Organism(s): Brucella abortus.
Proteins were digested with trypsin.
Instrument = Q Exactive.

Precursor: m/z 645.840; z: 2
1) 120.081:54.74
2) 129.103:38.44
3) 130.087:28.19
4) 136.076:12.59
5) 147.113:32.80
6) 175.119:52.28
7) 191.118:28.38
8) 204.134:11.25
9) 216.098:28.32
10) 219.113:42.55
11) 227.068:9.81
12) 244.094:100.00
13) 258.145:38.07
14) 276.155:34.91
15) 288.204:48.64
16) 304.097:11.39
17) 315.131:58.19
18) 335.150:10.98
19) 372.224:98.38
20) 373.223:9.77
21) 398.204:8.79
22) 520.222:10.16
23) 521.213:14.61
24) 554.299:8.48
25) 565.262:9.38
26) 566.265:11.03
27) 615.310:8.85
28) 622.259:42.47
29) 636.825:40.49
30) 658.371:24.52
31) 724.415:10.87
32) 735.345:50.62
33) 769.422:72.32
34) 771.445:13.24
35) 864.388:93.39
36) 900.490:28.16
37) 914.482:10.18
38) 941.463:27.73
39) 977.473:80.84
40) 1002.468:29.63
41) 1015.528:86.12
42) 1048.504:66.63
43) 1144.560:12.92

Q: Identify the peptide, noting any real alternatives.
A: GRYPAILEDEK - 99%

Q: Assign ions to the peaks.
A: 129.10 -> y1-H2O | 130.09 -> y1-NH3 | 136.08 -> Imm-Y | 147.11 -> y1 | 258.15 -> y2-H2O | 276.16 -> y2 | 520.22 -> y4 | 636.83 -> p-H2O²⁺ | 658.37 -> b6 | 771.45 -> b7 | 900.49 -> b8 | 914.48 -> y8 | 1015.53 -> b9 | 1144.56 -> b10
Probable co-eluting peptide: NEALELTGEC(+57.02)R (2+, m/z 646.30): 175.12 -> y1 | 244.09 -> b2 | 315.13 -> b3 | 335.15 -> y2 | 521.21 -> y4 | 622.26 -> y5 | 735.35 -> y6 | 864.39 -> y7 | 977.47 -> y8 | 1048.50 -> y9